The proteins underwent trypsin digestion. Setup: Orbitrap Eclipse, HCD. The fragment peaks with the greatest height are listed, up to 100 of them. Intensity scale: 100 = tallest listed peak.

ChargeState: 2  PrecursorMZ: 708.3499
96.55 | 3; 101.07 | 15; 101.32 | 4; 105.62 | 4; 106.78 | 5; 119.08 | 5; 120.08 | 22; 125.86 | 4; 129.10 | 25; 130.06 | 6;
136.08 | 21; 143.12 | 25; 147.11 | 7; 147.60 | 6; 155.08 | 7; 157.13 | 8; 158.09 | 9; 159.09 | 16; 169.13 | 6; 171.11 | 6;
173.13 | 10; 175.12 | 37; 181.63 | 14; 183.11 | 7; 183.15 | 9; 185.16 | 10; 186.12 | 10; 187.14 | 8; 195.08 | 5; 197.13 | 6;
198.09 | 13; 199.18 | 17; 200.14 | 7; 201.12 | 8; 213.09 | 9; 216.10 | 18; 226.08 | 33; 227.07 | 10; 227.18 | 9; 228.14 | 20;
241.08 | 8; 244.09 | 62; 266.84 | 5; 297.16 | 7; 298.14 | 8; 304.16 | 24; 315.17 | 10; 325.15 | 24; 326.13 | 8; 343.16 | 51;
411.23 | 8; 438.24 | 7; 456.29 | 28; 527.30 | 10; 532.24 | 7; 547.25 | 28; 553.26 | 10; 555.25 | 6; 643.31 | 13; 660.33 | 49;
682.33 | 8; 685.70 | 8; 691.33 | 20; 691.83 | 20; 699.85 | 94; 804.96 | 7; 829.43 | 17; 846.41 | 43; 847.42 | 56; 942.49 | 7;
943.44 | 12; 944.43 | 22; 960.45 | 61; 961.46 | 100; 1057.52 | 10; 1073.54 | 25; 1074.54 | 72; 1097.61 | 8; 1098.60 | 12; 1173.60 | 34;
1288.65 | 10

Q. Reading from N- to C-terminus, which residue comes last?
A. That is arginine (R).

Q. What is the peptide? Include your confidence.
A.
#1 QDVLNWLNEER (99%)

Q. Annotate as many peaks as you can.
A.
b2 244.09
y7 960.45
b3 343.16
y5 660.33
y6 846.41
y1 175.12
b2-H2O 226.08
y4 547.25
y8 1073.54
y2 304.16
b3-H2O 325.15
LN internal 228.14
a2 216.10
immonium W 159.09
a1 101.07
y5-NH3 643.31
a3 315.17
LNWL internal 527.30
b2-NH3 227.07
b5-NH3 553.26
y1-NH3 158.09
b3-NH3 326.13
b4-H2O 438.24
LN-CO internal 200.14

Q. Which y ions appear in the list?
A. y1, y2, y4, y5, y6, y7 and y8.

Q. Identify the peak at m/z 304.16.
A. Peak at m/z 304.16, assigned y2: the last 2 residues (ER), charge 1+.

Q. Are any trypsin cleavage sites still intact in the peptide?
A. No.

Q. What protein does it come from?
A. Serine/threonine-protein phosphatase 6 regulatory subunit 3 (Ppp6r3, Q922D4), residues 180 to 190.